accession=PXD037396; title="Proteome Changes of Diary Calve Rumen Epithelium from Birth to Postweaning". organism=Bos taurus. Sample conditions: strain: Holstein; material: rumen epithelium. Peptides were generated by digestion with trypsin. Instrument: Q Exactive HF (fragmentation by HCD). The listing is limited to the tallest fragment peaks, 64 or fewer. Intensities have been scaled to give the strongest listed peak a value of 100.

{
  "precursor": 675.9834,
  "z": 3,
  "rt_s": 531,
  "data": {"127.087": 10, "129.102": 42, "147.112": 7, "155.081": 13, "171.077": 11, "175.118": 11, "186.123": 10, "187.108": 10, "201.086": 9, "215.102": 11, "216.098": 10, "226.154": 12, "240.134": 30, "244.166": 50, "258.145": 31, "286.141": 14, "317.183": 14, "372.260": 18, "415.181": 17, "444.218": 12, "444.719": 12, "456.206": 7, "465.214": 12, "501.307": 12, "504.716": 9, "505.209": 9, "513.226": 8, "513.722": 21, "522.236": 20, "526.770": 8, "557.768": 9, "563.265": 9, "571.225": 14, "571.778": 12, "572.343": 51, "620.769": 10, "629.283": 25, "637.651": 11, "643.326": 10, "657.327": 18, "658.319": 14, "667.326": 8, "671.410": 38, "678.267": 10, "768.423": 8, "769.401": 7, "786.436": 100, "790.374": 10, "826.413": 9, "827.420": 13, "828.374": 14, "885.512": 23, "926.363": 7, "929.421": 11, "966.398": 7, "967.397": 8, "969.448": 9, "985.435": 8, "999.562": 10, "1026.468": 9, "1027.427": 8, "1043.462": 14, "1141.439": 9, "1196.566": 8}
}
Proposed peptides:
- KES(+79.97)KDEETNVDVAEKPK	0.95
Mods: phosphorylation on S3
Elemental formula: C81H137N22O36P
Calculated monoisotopic mass: 2024.9303 Da
Error: -1.0 ppm
Species: Bos taurus
Neutral mass: 2024.928 Da
Fragment annotation:
- 129.102: y1-H2O
- 147.112: y1
- 187.108: internal VD-CO
- 201.086: internal AE
- 215.102: internal VD
- 216.098: internal TN
- 226.154: y2-H2O
- 240.134: b2-H2O
- 244.166: y2
- 258.145: b2
- 286.141: internal DVA
- 372.260: y3
- 415.181: internal DVAE
- 465.214: b8-H3PO4++
- 501.307: y4
- 522.236: b9-H3PO4++
- 571.225: b9++
- 571.778: b10-H3PO4++
- 572.343: y5
- 620.769: b10++
- 629.283: b11-H3PO4++
- 643.326: precursor-H3PO4+++
- 671.410: y6
- 678.267: b11++
- 768.423: y7-H2O
- 769.401: y7-NH3
- 786.436: y7
- 828.374: b7-H3PO4
- 885.512: y8
- 926.363: b7
- 929.421: b8-H3PO4
- 999.562: y9
- 1043.462: b9-H3PO4
- 1141.439: b9